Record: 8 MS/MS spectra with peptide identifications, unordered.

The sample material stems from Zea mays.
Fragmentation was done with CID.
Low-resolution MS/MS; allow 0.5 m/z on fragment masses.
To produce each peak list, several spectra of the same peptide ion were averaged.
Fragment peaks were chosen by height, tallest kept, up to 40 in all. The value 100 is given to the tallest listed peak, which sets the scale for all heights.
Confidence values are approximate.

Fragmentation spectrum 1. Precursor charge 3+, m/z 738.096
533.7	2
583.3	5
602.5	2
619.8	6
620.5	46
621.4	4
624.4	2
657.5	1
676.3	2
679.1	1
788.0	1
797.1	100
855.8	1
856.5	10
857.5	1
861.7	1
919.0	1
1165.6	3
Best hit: (+229.16)-AQDLAQPLVDAQIPFK(+229.16)
Probability: 90%
Explained intensity: 89%
Bond coverage: 4 of 15
Assignments: 583.3 b9^2 | 602.5 y3-H2O | 620.5 y3 | 657.5 b4 | 797.1 b13^2 | 856.5 b6 | 857.5 b6+i | 1165.6 b9

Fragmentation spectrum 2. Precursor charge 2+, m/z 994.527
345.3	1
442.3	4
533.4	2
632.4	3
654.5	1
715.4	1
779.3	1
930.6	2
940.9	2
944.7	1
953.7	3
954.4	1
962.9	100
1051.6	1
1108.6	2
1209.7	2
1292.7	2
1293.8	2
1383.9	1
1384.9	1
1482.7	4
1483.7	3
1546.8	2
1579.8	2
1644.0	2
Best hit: (+229.16)-DSTVM(+15.99)TGGPGWIVPLGR
Probability: 90%
Explained intensity: 9%
Bond coverage: 5 of 16
Assignments: 442.3 y4 | 533.4 b3 | 632.4 b4 | 654.5 y6 | 1108.6 y11 | 1546.8 b13

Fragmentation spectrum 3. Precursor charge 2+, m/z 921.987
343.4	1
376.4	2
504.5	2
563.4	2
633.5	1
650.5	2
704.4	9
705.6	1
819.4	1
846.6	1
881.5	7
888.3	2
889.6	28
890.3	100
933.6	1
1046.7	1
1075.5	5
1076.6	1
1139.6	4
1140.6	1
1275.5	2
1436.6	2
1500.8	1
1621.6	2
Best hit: (+229.16)-IGYSM(+15.99)INDAEQK(+229.16)
Probability: 90%
Explained intensity: 13%
Bond coverage: 6 of 11
Assignments: 343.4 b1 | 376.4 y1 | 504.5 y2 | 633.5 y3 | 650.5 b4 | 704.4 y4 | 705.6 y4+i | 1139.6 b8 | 1140.6 b8+i

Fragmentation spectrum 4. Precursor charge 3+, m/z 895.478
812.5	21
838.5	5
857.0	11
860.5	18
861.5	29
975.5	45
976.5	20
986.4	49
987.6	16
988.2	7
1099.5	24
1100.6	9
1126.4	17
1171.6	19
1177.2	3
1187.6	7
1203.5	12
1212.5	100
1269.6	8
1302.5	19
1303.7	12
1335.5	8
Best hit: (+229.16)-FANQGLDIVDLVALSGGHTIGDSR
Probability: 90%
Explained intensity: 75%
Bond coverage: 9 of 23
Assignments: 860.5 b6 | 975.5 b7 | 976.5 b7+i | 986.4 y10 | 987.6 y10+i | 1099.5 y11 | 1100.6 y11+i | 1126.4 b20^2 | 1187.6 b9 | 1212.5 b22^2 | 1269.6 y13 | 1302.5 b10 | 1303.7 b10+i

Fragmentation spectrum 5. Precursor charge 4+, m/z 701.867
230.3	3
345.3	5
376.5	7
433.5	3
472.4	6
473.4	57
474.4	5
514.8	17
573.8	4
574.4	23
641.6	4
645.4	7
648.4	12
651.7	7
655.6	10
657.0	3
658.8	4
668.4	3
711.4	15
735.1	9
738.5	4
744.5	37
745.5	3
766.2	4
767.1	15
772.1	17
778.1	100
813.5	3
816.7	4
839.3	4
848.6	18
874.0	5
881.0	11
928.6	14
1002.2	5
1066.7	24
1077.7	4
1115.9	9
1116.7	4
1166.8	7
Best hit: (+229.16)-ILNHLINNQNEYC(+57.02)M(+15.99)EVTPK(+229.16)
Probability: 99%
Explained intensity: 40%
Bond coverage: 9 of 18
Assignments: 376.5 y1 | 473.4 y2 | 474.4 y2+i | 574.4 y3 | 645.4 b9^2 | 655.6 y4-H2O | 767.1 b11^2 | 813.5 y11-H2O^2 | 848.6 b12^2 | 928.6 b13^2 | 1002.2 b14^2 | 1066.7 b15^2 | 1115.9 b16^2

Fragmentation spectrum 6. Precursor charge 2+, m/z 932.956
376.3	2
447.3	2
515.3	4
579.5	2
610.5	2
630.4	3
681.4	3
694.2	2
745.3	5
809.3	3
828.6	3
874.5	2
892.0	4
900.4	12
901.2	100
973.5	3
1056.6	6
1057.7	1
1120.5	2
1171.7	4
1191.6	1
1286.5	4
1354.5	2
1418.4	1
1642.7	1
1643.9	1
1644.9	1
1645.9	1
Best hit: (+229.16)-SM(+15.99)DDDEVFAYAK(+229.16)
Probability: 90%
Explained intensity: 18%
Bond coverage: 8 of 11
Assignments: 376.3 y1 | 447.3 y2 | 610.5 y3 | 681.4 y4 | 694.2 b4 | 809.3 b5 | 828.6 y5 | 1056.6 y7 | 1057.7 y7+i | 1171.7 y8 | 1286.5 y9

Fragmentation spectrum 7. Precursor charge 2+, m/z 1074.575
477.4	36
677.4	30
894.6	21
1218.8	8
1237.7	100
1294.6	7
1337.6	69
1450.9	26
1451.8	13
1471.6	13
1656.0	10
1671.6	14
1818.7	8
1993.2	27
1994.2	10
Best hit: (+229.16)-TYGFLTPEFWAETK(+229.16)
Probability: 90%
Explained intensity: 59%
Bond coverage: 4 of 13
Assignments: 477.4 y2 | 677.4 y4 | 894.6 b6-H2O | 1218.8 y8-H2O | 1337.6 y9 | 1450.9 y10 | 1451.8 y10+i | 1471.6 b10 | 1671.6 b12

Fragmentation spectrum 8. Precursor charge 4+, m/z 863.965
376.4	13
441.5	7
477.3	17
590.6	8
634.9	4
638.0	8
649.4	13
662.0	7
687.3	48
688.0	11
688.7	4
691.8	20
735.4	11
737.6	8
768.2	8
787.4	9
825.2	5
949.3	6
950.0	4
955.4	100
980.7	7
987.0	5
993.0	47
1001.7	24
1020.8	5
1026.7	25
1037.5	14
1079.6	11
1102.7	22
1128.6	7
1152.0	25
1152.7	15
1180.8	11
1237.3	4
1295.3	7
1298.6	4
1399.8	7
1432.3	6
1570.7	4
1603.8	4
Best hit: (+229.16)-K(+229.16)QESVEDVPC(+57.02)GNTVAMVGLDQFITK(+229.16)
Probability: 99%
Explained intensity: 36%
Bond coverage: 11 of 24
Assignments: 376.4 y1 | 477.3 y2 | 590.6 y3 | 638.0 b7^2 | 687.3 b8^2 | 737.6 y4 | 980.7 y6 | 1001.7 b14^2 | 1102.7 b16^2 | 1152.0 b17^2 | 1180.8 b18^2 | 1237.3 b19^2 | 1432.3 b22^2